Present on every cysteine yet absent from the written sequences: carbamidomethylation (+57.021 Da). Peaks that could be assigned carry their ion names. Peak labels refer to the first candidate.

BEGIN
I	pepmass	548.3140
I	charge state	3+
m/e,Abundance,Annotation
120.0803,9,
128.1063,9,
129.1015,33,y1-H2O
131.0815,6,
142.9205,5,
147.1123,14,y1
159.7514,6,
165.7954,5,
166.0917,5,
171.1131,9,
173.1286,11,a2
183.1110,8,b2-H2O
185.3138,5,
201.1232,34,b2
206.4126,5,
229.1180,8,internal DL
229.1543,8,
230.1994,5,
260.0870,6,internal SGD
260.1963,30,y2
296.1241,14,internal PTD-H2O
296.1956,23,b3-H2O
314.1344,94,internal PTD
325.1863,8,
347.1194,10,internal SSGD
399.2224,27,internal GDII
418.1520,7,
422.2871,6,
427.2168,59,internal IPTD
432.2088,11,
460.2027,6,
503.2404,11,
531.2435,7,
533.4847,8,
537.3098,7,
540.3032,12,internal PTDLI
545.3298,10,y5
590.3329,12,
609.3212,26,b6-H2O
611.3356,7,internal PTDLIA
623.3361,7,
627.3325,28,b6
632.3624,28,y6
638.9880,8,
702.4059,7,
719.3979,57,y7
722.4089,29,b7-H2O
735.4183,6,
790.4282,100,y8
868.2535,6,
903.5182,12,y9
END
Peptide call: VTIPTDLIASSGDIIK, probability 0.99
PTMs: none
Formula: C73H127N17O25
Theoretical neutral mass: 1641.9189 Da
Explained intensity: 78%
Protein match: Dystroglycan 1 (DAG1, Q14118)
Organism: Homo sapiens
Neutral mass: 1641.920 Da
Residues whose order the peaks leave open: V1-T2, I3-D6, G12-I14

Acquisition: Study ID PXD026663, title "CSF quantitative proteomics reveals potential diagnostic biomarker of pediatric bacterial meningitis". Sample from Homo sapiens. Recorded for this sample: material: cerebrospinal fluid. Digestion was done with trypsin. Instrument of acquisition: Q Exactive. Fragment peaks have been charge-reduced to 1+ wherever their charge could be determined.